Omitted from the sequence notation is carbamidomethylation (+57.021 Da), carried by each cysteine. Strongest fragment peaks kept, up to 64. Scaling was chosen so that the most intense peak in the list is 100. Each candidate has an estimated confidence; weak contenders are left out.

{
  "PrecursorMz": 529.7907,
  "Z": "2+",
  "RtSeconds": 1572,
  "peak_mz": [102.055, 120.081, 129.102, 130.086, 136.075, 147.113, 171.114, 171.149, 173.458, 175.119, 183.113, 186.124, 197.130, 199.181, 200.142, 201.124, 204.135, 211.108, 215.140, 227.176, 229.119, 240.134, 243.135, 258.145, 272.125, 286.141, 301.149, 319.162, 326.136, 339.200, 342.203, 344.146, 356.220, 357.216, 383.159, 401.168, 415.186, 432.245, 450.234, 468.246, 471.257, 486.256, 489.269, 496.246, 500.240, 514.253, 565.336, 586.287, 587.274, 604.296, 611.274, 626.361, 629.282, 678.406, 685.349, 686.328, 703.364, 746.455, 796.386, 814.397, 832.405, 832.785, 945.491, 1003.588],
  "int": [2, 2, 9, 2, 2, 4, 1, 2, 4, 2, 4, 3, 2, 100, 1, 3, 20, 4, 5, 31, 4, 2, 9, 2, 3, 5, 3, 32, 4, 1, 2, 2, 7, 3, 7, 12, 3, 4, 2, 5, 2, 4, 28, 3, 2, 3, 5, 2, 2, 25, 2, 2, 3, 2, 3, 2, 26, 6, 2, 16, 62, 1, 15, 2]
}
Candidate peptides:
* IIEVDGIDGK | confident
PTMs: none
Elemental formula: C46H79N11O17
Calculated monoisotopic mass: 1057.5655 Da
Mass error: +1.2 ppm
Share of listed intensity explained: 84%
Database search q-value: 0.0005
Source protein: Beta-eliminating lyase (ltaE, D5RDS2)
Residues: 102-111
Observed mass: 1057.567 Da
Residues the ladder does not order: none
Peak assignments: imm. E at 102.055, y1-18 at 129.102, y1-17 at 130.086, y1 at 147.113, internal GI at 171.114, y2-18 at 186.124, a2 at 199.181, internal EV-28 at 201.124, y2 at 204.135, internal EV-18 at 211.108, internal IE-28 at 215.140, b2 at 227.176, internal EV at 229.119, internal IE at 243.135, internal VDG at 272.125, internal DGI at 286.141, y3-18 at 301.149, y3 at 319.162, internal EVD-18 at 326.136, internal IEV at 342.203, internal EVD at 344.146, b3 at 356.220, internal EVDG at 401.168, y4 at 432.245, y5-18 at 471.257, y5 at 489.269, y6-18 at 586.287, y6-17 at 587.274, y6 at 604.296, y7-18 at 685.349, y7 at 703.364, y8-18 at 814.397, y8 at 832.405, y9 at 945.491

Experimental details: In terms of species, the sample is from Fusobacterium nucleatum subsp. nucleatum ATCC 23726. Proteins alkylated, acetone precipitated and trypsin digested; peptides desalted and analysed by nano LC-MS/MS on an Orbitrap Fusion with PicoView ion source. Experimental condition: strain: ATCC 23726. Proteins were digested with trypsin. Run on Orbitrap Fusion, fragmented with HCD.